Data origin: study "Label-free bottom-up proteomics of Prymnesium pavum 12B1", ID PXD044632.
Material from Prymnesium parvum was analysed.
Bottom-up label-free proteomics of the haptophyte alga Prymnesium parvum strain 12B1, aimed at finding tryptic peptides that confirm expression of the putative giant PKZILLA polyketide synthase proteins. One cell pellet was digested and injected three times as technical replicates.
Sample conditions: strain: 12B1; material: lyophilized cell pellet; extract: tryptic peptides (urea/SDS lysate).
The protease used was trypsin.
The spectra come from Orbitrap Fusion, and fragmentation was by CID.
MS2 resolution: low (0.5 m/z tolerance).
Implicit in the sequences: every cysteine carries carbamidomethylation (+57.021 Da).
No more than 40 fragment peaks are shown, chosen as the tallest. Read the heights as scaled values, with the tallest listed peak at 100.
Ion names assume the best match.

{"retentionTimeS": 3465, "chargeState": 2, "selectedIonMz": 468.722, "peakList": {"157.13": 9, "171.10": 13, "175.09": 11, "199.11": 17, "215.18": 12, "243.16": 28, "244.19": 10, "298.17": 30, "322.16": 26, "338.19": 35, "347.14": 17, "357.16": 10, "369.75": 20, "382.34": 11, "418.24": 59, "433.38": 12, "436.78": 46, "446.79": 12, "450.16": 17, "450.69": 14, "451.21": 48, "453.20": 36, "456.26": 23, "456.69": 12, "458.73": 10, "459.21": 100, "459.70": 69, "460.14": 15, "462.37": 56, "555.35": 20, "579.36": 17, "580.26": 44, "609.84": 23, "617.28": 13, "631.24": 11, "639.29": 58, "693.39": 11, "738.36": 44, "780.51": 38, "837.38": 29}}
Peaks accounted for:
ion	m/z
y(1)+	175.09
y(2)+	322.16
y(3)+	453.20
y(4)+	639.29
y(5)+	738.36
y(5)++	369.75
y(6)++	418.24
b(2)+	199.11
b(3)+	298.17
y(1)-H2O+	157.13
a(2)+	171.10
a(4)+	456.26
prec-H2O++	459.70
Peptide candidates: {"TPVWMM(ox)R": "70%", "TPVWM(ox)MR": "25%"}
The fragments leave the site open.